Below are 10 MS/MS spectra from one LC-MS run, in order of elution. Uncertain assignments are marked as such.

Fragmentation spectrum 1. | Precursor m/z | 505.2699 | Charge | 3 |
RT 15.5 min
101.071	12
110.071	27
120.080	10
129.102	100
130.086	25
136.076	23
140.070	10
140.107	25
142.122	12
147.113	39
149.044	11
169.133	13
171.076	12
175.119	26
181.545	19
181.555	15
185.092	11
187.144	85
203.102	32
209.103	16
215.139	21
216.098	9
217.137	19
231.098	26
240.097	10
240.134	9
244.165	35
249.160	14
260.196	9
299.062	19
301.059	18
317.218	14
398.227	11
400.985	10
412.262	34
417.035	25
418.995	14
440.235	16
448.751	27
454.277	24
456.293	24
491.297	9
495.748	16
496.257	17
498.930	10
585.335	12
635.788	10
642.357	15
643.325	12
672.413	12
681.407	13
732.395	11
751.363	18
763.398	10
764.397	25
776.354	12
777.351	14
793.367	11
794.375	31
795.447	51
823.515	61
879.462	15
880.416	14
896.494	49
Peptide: TENSTSAPAAKPK[Propionyl]R
Est. probability: 35%
Lower-ranked matches: something unlisted (65%)
Peak labels: 175.119: y1, 203.102: a2, 231.098: b2, 412.262: y7++, 456.293: y3, 491.297: y9++, 585.335: y11++, 642.357: y12++, 823.515: y7

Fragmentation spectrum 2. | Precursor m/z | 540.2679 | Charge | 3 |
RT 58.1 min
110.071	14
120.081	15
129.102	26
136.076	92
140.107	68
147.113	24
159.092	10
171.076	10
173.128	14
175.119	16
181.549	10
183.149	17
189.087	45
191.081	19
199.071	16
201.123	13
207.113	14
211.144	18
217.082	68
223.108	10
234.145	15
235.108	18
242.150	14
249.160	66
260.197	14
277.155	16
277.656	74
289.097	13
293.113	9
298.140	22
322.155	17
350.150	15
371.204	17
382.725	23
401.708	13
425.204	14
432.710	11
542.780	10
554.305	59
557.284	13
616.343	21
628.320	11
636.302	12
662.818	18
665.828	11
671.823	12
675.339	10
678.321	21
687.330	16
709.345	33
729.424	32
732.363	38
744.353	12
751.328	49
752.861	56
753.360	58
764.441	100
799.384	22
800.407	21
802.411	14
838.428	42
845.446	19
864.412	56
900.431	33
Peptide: LYEEK[Propionyl]TGNAWHSK
Est. probability: 90%
Monoisotopic mass: 1617.7787 Da
Precursor error: +1.9 ppm
Residues whose order the peaks leave open: G7-N8
Peak labels: 110.071: imm. H, 129.102: y1-H2O, 136.076: imm. Y, 147.113: y1, 159.092: imm. W, 234.145: y2, 249.160: a2, 277.155: b2, 371.204: y3, 542.780: y9++, 557.284: y4, 628.320: y5, 662.818: y11-H2O++, 671.823: y11++, 744.353: y12-H2O++, 753.360: y12++, 799.384: y7, 900.431: y8

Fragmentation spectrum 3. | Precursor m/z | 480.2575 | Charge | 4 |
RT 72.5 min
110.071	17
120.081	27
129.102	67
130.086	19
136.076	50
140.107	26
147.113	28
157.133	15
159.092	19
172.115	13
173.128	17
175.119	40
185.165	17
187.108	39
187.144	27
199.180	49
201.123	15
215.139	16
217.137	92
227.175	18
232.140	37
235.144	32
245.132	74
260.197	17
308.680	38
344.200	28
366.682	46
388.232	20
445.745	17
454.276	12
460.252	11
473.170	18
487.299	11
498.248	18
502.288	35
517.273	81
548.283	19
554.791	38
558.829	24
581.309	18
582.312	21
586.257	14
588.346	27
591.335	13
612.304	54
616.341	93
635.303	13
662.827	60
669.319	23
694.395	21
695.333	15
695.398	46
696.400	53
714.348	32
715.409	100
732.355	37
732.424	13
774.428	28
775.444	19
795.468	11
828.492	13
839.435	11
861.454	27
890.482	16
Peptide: DVKPDNMLLDK[Propionyl]HGHLK at M+2
Est. probability: 75%
Lower-ranked matches: something unlisted (25%)
Peak labels: 110.071: imm. H, 129.102: y1-H2O, 130.086: y1-NH3, 147.113: y1, 187.108: a2, 260.197: y2, 388.232: y6++, 445.745: y7++, 454.276: y4, 502.288: y8++, 558.829: y9++, 591.335: y5, 669.319: b6, 890.482: y7

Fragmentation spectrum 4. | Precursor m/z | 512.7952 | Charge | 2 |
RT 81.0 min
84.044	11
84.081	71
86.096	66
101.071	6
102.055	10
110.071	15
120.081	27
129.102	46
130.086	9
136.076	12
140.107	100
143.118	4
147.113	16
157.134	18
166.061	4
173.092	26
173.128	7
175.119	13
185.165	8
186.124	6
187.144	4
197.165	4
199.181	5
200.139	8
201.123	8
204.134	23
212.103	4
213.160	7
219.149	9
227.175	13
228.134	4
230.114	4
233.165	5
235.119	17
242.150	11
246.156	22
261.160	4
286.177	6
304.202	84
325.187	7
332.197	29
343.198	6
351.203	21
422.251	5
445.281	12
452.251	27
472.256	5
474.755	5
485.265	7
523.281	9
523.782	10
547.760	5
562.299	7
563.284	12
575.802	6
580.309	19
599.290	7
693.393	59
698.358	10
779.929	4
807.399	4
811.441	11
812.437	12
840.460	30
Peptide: K[Propionyl]FIQTFGK
Est. probability: 90%
Monoisotopic mass: 1023.5753 Da
Precursor error: +0.5 ppm
Residues whose order the peaks leave open: none
Peak labels: 84.044: imm. Q-NH3, 84.081: imm. K-NH3, 86.096: imm. L/I, 101.071: imm. Q, 120.081: imm. F, 129.102: y1-H2O, 130.086: y1-NH3, 147.113: y1, 157.134: a1, 186.124: y2-H2O, 204.134: y2, 212.103: int. QT-H2O, 230.114: int. QT, 233.165: int. FI-CO, 242.150: int. IQ, 261.160: int. FI, 304.202: a2, 325.187: int. IQT-H2O, 332.197: b2, 343.198: int. IQT, 351.203: y3, 445.281: b3, 452.251: y4, 562.299: y5-H2O, 563.284: y5-NH3, 580.309: y5, 693.393: y6, 840.460: y7

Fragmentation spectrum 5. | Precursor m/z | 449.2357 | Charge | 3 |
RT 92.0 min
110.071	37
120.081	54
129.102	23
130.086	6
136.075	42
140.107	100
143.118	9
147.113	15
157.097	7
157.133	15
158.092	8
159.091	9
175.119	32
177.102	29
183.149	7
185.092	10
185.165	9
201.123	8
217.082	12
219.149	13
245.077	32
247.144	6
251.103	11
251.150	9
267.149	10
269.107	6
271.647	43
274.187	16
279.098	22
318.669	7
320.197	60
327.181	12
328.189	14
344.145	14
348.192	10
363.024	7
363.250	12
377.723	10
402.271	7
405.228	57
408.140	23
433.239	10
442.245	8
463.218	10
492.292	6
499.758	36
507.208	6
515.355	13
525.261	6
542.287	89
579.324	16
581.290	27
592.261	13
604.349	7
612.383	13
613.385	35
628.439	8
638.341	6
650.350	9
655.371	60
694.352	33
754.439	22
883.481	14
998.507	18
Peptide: K[Propionyl]YDEVLHMVR
Est. probability: 85%
Lower-ranked matches: something unlisted (15%)
Monoisotopic mass: 1344.6860 Da
Precursor error: -0.5 ppm
Residues whose order the peaks leave open: none
Peak labels: 110.071: imm. H, 136.075: imm. Y, 157.133: a1, 158.092: y1-NH3, 175.119: y1, 217.082: int. DE-CO, 245.077: int. DE, 251.103: int. YD-CO, 251.150: int. LH, 269.107: int. HM, 271.647: y4++, 274.187: y2, 279.098: int. YD, 320.197: a2, 328.189: y5++, 344.145: int. DEV, 348.192: b2, 377.723: y6++, 405.228: y3, 408.140: int. YDE, 433.239: y7-H2O++, 442.245: y7++, 463.218: b3, 499.758: y8++, 507.208: int. YDEV, 525.261: y4-NH3, 542.287: y4, 581.290: y9++, 592.261: b4, 638.341: y5-NH3, 655.371: y5, 754.439: y6, 883.481: y7, 998.507: y8

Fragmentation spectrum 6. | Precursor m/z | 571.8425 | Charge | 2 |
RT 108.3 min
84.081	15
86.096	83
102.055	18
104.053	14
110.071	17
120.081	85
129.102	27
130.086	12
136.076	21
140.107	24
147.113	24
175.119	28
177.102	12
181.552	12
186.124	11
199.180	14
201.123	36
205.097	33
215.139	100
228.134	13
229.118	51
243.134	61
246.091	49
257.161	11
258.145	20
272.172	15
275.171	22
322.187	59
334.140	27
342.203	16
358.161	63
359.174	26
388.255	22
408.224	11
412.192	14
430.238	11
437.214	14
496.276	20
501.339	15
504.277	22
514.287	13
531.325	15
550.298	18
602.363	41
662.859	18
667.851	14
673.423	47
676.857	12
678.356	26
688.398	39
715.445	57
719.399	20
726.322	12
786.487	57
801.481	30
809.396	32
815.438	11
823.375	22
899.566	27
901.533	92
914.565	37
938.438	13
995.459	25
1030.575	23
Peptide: VELLK[Propionyl]ELSR
Est. probability: 75%
Lower-ranked matches: something unlisted (25%)
Peak labels: 86.096: imm. L/I, 102.055: imm. E, 175.119: y1, 201.123: a2, 229.118: b2, 342.203: b3, 504.277: y4, 688.398: y5, 801.481: y6, 914.565: y7

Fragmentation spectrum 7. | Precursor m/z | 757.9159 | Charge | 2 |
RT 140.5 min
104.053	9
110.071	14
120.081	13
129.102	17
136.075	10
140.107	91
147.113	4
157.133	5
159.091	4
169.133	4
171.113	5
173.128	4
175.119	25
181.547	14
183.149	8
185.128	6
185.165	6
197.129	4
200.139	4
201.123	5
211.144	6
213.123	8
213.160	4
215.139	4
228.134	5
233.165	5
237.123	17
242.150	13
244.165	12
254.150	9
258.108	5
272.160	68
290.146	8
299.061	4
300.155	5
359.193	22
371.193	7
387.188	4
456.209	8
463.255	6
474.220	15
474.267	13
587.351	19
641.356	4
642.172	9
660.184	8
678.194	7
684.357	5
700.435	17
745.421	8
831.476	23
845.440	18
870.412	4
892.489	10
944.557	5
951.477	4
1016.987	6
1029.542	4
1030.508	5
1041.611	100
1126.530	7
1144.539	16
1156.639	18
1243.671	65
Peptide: SK[Propionyl]SDPIMLLK[Propionyl]DR
Est. probability: 90%
Monoisotopic mass: 1513.8174 Da
Precursor error: -0.1 ppm
Residues whose order the peaks leave open: S1-K2
Peak labels: 104.053: imm. M, 175.119: y1, 183.149: int. PI-CO, 211.144: int. PI, 244.165: a2, 254.150: b2-H2O, 272.160: b2, 290.146: y2, 300.155: int. K[Propionyl]D, 359.193: b3, 387.188: int. K[Propionyl]SD, 456.209: b4-H2O, 474.220: b4, 474.267: y3, 587.351: y4, 684.357: b6, 700.435: y5, 831.476: y6, 944.557: y7, 1041.611: y8, 1156.639: y9, 1243.671: y10

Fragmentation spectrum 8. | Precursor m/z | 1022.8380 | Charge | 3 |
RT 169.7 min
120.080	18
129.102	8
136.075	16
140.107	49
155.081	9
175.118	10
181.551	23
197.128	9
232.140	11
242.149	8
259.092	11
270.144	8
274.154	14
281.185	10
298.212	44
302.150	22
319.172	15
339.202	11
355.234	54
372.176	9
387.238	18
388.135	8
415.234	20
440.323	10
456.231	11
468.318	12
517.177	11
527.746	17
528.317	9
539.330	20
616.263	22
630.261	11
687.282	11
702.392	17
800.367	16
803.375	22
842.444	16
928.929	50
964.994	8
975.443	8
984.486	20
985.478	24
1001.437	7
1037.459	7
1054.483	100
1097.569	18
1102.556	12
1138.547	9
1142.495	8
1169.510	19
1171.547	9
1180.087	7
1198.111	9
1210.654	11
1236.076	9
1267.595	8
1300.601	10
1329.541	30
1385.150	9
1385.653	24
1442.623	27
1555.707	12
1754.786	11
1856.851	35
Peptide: LK[Propionyl]GIEEEEILPGFILC[Carbamidomethyl]DPNNLC[Carbamidomethyl]HSGR
Est. probability: 90%
Monoisotopic mass: 3065.4950 Da
Precursor error: -0.9 ppm
Residues whose order the peaks leave open: L1-K2, P11-F13, P18-L21
Peak labels: 120.080: imm. F, 155.081: int. PG, 175.118: y1, 232.140: y2, 242.149: int. K[Propionyl]G, 259.092: int. EE, 281.185: b2-NH3, 298.212: b2, 302.150: int. PGF, 319.172: y3, 355.234: b3, 372.176: int. IEE, 388.135: int. EEE, 415.234: int. LPGF, 440.323: a4, 456.231: y4, 468.318: b4, 517.177: int. EEEE, 527.746: y9++, 528.317: int. PGFIL, 616.263: y5, 928.929: y16++, 984.486: b8, 985.478: y17++, 1037.459: y9-NH3, 1054.483: y9, 1097.569: b9, 1169.510: y10, 1210.654: b10, 1329.541: y11, 1385.150: y24++, 1385.653: y24++ isotope, 1442.623: y12, 1555.707: y13, 1856.851: y16

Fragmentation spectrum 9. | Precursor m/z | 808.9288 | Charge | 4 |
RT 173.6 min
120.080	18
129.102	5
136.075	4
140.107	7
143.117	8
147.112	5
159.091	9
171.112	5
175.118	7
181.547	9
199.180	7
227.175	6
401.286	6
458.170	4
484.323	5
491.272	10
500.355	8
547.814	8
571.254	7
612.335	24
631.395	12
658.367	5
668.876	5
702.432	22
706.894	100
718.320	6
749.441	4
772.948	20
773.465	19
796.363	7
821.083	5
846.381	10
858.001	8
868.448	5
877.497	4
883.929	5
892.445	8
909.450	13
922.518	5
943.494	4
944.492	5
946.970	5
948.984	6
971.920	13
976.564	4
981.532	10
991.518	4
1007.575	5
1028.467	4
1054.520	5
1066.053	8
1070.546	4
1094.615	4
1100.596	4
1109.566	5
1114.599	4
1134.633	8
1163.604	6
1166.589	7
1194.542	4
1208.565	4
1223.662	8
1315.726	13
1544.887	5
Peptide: K[Propionyl]ATRPEELLELLGGSHDLDSNQAAMVLIR
Est. probability: 35%
Lower-ranked matches: [Propionyl]-KATRPEELLELLGGSHDLDSNQAAMVLIR (5%); something unlisted (60%)
Peak labels (top candidate): 175.118: y1, 401.286: y3, 491.272: b8++, 500.355: y4, 547.814: b9++, 612.335: b10++, 631.395: y5, 668.876: b11++, 702.432: y6, 773.465: y7, 868.448: b7, 883.929: y17-NH3++, 892.445: y17++, 948.984: y18++, 981.532: b8, 1066.053: b19++, 1094.615: b9, 1109.566: b20++, 1166.589: b21++, 1223.662: b10

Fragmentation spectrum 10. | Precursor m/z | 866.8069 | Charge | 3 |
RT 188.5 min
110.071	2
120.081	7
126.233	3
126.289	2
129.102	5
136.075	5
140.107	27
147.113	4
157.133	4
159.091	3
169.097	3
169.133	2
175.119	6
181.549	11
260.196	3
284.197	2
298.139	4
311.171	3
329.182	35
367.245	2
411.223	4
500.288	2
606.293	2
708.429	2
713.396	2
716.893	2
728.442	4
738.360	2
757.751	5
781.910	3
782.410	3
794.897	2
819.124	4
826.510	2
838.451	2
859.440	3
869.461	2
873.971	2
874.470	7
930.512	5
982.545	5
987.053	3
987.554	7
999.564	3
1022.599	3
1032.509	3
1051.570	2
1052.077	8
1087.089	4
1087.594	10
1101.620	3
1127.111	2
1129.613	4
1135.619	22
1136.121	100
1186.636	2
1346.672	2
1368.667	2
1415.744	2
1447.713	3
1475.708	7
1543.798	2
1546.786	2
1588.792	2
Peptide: SGK[Propionyl]PAELLK[Propionyl]MFGIDRDAIAQAVR
Est. probability: 40%
Lower-ranked matches: something unlisted (60%)
Peak labels: 120.081: imm. F, 175.119: y1, 298.139: int. PAE, 311.171: b3-H2O, 329.182: b3, 411.223: int. PAEL, 500.288: y9++, 708.429: int. PAELLK[Propionyl], 728.442: y7, 781.910: y14++, 782.410: y14++ isotope, 873.971: y15++, 930.512: y16++, 982.545: y9-NH3, 987.053: y17++, 999.564: y9, 1051.570: y18++, 1087.089: y19++, 1127.111: y20-NH3++, 1135.619: y20++

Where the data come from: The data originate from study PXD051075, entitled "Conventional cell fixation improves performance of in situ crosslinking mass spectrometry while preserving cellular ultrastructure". The study's record names Escherichia coli and Homo sapiens. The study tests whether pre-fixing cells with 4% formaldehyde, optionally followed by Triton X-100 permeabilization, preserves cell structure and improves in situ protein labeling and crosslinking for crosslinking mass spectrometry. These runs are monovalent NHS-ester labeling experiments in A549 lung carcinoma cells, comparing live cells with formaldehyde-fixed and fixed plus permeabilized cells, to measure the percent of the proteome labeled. Sample conditions: strain: A549; material: cells; treatment: 4% formaldehyde fixation; dose: 1 mM labeling reagent; time: 30 min labeling; medium: Ham's F-12K with 10% FBS. Peptides were produced with trypsin as the protease. Instrument: Orbitrap Eclipse, HCD.